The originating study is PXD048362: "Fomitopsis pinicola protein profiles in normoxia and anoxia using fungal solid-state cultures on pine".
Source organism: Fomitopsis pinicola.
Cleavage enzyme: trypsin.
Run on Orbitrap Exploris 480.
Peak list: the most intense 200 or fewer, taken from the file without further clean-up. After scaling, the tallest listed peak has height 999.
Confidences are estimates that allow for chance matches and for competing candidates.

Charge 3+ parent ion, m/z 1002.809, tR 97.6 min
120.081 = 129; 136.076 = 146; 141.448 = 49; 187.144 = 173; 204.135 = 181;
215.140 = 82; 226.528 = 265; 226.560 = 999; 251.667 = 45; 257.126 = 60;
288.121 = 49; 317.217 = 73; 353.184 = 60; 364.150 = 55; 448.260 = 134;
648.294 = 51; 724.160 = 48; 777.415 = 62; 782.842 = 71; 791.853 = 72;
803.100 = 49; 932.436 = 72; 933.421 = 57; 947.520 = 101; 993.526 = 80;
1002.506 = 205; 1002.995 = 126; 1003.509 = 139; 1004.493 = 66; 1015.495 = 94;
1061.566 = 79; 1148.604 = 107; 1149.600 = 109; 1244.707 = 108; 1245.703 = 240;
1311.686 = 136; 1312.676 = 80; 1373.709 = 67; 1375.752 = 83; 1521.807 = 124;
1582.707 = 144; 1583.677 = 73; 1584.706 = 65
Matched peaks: 204.14 [y2 +GK], 317.22 [y3 +L], 448.26 [y4 +M], 777.42 [y7 +SEI], 947.52 [y9 +GL], 1061.57 [y10 +N], 1148.60 [y11 +S], 1311.69 [y12 +Y], 932.44 [b8], 648.29 [b11++ +TFD], 1582.71 [b14 +TAD], 791.85 [b14++], 782.84 [b14-H2O++], 288.12 [int(DTA)], 364.15 [int(TFD)], 120.08 [imm F], 136.08 [imm Y], 1149.60 [y11 isotope]
Hits:
1) FAYDHGIQTFDTADIYSNGLSEIMLGK - 90%
Theoretical neutral mass: 3005.4117 Da | Backbone bonds with an ion: 11 of 26 | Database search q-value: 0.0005 | Measured neutral mass: 3005.405 Da